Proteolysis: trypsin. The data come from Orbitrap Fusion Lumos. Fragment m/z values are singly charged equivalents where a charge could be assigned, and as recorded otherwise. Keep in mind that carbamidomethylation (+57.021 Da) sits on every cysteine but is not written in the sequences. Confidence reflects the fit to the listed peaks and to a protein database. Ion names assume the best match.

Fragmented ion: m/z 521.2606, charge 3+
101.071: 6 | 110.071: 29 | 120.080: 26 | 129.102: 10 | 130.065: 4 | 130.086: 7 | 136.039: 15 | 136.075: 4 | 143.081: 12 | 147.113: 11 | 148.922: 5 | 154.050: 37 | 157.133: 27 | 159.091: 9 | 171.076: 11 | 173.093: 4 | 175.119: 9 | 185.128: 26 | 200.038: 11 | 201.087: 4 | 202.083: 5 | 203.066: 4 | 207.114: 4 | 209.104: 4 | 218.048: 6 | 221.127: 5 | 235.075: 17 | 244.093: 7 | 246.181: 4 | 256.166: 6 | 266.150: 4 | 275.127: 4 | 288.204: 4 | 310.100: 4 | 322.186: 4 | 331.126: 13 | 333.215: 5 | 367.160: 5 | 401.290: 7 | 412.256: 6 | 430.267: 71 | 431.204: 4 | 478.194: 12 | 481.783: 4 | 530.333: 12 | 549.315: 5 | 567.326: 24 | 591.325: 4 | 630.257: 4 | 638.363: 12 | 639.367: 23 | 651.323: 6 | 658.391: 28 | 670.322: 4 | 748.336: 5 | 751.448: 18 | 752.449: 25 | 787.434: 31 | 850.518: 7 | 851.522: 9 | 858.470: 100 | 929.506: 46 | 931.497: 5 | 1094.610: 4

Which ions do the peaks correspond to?
y(1) +K: 147.113
y(2) +V: 246.181
y(3) +S: 333.215
y(4) +P: 430.267
y(5) +H: 567.326
y(6) +A: 638.363
y(7) +L: 751.448
y(8) +V: 850.518
b(2) +SM[Oxidation]: 235.075
y(1)-H2O: 129.102
y(1)-NH3: 130.086
y(4)-H2O: 412.256
y(5)-H2O: 549.315
b(2)-CH4SO: 171.076
internal LAH: 322.186
internal SDQ: 331.126
internal FSDQ: 478.194
imm(Q): 101.071
imm(H): 110.071
imm(F): 120.080

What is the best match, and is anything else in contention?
{"SM[Oxidation]FSDQVLAHPSVK": "99%"}